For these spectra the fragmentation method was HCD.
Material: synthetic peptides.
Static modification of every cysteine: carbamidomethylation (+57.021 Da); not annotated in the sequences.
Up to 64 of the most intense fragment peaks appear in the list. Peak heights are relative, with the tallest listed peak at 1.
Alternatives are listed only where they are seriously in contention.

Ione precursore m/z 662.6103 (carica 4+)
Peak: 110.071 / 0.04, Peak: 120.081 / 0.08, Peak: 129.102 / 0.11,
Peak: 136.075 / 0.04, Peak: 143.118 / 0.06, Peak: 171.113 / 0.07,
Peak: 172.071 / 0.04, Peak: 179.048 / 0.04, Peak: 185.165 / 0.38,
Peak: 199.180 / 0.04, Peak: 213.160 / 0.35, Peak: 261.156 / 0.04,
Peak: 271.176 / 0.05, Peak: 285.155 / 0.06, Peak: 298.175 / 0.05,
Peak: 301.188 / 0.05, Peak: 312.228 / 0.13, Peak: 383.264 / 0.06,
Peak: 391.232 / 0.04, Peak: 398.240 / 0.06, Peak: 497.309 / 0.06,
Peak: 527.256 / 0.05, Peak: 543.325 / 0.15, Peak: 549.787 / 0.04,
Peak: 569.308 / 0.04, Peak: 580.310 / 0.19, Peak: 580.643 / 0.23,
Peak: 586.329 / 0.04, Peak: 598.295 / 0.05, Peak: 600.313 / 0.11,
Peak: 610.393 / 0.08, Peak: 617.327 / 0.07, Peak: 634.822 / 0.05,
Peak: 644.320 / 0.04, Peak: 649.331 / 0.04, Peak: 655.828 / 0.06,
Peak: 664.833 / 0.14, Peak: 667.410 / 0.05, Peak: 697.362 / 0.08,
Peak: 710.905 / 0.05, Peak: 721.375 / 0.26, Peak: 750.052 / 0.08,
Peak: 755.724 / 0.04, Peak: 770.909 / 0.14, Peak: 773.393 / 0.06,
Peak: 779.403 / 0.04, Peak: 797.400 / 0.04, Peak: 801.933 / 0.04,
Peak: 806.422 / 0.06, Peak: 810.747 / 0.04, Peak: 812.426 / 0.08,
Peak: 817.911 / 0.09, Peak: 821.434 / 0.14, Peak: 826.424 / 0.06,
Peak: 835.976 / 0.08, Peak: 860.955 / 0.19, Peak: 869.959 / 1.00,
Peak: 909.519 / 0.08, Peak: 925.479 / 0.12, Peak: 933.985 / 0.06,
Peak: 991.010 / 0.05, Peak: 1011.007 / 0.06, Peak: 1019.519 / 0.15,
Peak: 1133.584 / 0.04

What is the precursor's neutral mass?
M = (m/z − 1.00728) × 4 = 2646.412 Da.

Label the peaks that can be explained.
261.156 y2 | 543.325 y5 | 549.787 y10++ | 600.313 y11++ | 664.833 y12++ | 721.375 y13++ | 770.909 y14++ | 821.434 y15++ | 869.959 y16++ | 580.310 y16+++ | 933.985 y17++ | 991.010 y18++ | 1019.519 y19++ | 755.724 y22+++ | 779.403 y23+++ | 812.426 y24+++ | 213.160 b2 | 312.228 b3 | 383.264 b4 | 497.309 b6 | 610.393 b7 | 667.410 b8 | 909.519 b10 | 129.102 y1-H2O | 655.828 y12-H2O++ | 860.955 y16-H2O++ | 925.479 y17-NH3++ | 1011.007 y19-NH3++ | 185.165 a2 | 143.118 int. VA-CO | 171.113 int. VA | 172.071 int. GN | 285.155 int. LGN | 298.175 int. PTV | 110.071 Imm-H | 120.081 Imm-F | 580.643 y16+++ M+1

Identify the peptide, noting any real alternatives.
#1 VIVAGGLGNQPTVLETAEAFHPGKNK (confidence 0.99)

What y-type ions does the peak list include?
y2, y5, y10, y11, y12, y13, y14, y15, y16, y17, y18, y19, y22, y23 and y24.

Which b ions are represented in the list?
b2, b3, b4, b6, b7, b8 and b10.

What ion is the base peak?
For m/z 869.959, the assignment is y16++: the last 16 residues (PTVLETAEAFHPGKNK), charge 2+.

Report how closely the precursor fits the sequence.
Calculation gives m/z 662.6105, hence an error of -0.3 ppm.